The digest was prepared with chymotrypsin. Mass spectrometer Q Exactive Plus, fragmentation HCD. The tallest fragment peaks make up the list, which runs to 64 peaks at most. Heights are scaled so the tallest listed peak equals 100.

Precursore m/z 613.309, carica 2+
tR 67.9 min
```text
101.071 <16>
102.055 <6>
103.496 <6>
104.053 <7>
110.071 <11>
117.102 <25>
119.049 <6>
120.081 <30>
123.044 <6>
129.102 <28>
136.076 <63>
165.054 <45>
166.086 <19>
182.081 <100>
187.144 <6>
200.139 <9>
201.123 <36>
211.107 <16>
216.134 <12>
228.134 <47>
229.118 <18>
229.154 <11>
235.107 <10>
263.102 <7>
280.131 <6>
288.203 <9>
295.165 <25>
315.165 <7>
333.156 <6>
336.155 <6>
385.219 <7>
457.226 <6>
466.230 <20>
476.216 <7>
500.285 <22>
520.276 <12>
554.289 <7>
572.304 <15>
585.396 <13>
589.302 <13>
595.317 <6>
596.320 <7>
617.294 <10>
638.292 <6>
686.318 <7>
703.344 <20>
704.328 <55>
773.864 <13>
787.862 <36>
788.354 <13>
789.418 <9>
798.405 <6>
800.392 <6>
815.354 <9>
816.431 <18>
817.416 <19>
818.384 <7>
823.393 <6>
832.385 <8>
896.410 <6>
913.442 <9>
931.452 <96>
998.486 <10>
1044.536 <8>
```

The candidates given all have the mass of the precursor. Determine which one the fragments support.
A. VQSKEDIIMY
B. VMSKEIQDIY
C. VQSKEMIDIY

It is C, VQSKEMIDIY.

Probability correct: 0.99
Identified fragments:
mz,ion
101.071,immonium Q
102.055,immonium E
104.053,immonium M
136.076,immonium Y
182.081,y1
200.139,a2
201.123,ID-CO internal
211.107,b2-NH3
216.134,SK internal
228.134,b2
229.118,ID internal
295.165,y2
315.165,b3
457.226,b8-H2O 2+
466.230,b8 2+
476.216,SKEM internal
554.289,b5-H2O
572.304,b5
686.318,b6-NH3
703.344,b6
816.431,b7
913.442,b8-H2O
931.452,b8
998.486,y8
1044.536,b9